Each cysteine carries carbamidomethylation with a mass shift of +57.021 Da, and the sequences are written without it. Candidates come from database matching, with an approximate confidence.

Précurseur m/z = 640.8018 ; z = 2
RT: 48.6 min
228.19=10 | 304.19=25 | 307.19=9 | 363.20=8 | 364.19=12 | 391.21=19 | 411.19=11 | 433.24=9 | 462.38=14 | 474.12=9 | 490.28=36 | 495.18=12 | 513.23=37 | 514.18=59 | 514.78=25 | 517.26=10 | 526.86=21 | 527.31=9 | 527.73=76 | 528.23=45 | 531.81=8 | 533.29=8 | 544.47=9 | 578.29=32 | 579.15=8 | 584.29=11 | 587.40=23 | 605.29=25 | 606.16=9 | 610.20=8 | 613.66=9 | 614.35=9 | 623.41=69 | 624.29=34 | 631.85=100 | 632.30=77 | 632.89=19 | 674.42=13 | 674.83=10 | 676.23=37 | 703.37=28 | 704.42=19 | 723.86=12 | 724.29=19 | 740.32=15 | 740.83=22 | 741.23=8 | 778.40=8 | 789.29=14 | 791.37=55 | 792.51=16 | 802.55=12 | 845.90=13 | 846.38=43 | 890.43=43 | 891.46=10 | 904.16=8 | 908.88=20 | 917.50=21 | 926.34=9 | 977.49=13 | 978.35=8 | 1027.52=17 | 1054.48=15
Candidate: GPVHVDGWEER (99%)
Theoretical neutral mass: 1279.5945 Da | Error: -4.3 ppm | Matched intensity: 34% | Cleavages seen: 6 of 10 | Source protein: K Homology domain-containing protein (AB1Y20_008701, A0AB34IT52) | Position in protein: 268-278 | Neutral mass: 1279.589 Da | Residues whose order the peaks leave open: G1-V3, G7-W8, E10-R11
Fragment assignments: [(304.19, "y(2)"), (363.20, "a(4)"), (391.21, "b(4)"), (433.24, "y(3)"), (490.28, "b(5)"), (514.18, "y(8)²⁺"), (605.29, "b(6)"), (606.16, "b(6) isotope"), (631.85, "p-H2O²⁺"), (676.23, "y(5)"), (791.37, "y(6)"), (792.51, "y(6) isotope"), (890.43, "y(7)"), (891.46, "y(7) isotope"), (977.49, "b(9)"), (978.35, "b(9) isotope"), (1027.52, "y(8)")]

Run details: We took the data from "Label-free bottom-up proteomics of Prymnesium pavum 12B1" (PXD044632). Derived from Prymnesium parvum. Enzyme used for proteolysis: trypsin. Spectra were recorded on Orbitrap Fusion using CID fragmentation. Fragment m/z values are accurate only to about 0.5.